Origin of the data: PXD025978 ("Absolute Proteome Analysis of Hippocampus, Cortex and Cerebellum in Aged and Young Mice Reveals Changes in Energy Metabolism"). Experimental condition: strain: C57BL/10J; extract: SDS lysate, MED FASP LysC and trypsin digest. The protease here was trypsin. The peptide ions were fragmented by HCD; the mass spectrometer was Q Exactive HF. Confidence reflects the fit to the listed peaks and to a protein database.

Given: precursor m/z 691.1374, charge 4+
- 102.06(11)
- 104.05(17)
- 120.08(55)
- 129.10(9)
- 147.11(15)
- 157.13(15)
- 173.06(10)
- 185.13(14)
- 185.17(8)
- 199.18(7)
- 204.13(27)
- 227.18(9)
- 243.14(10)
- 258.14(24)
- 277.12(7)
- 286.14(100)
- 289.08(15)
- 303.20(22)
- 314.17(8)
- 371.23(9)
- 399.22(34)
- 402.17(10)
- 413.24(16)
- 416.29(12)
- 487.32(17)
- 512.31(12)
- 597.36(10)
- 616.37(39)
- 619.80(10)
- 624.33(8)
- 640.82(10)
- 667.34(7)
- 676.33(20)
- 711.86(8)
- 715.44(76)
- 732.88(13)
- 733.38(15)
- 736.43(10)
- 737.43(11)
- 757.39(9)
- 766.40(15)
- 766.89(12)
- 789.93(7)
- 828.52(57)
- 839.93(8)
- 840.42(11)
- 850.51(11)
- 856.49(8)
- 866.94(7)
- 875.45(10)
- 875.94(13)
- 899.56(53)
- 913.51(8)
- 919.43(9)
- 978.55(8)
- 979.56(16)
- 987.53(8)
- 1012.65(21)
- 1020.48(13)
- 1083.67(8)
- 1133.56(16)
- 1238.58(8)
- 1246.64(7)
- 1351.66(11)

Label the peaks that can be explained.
{"imm(E)": 102.06, "imm(F)": 120.08, "y1-H2O": 129.10, "y1": 147.11, "int AL-CO": 157.13, "b2": 173.06, "int AL": 185.13, "int LI-CO": 199.18, "y2": 204.13, "int LI": 227.18, "a3": 258.14, "int FE": 277.12, "b3": 286.14, "y3": 303.20, "int EAL": 314.17, "a4": 371.23, "b4": 399.22, "int AIVE": 413.24, "y4": 416.29, "y5": 487.32, "b5": 512.31, "y6": 616.37, "y7": 715.44, "b15-H2O 2+": 757.39, "b15 2+": 766.40, "y8": 828.52, "b16 2+": 839.93, "b8": 856.49, "b17 2+": 875.45, "b17 2+ M+1": 875.94, "y9": 899.56, "b9": 913.51, "y10": 1012.65, "y11": 1083.67}

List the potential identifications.
DGLILTSRGPGTSFEFALAIVEALVGK 99%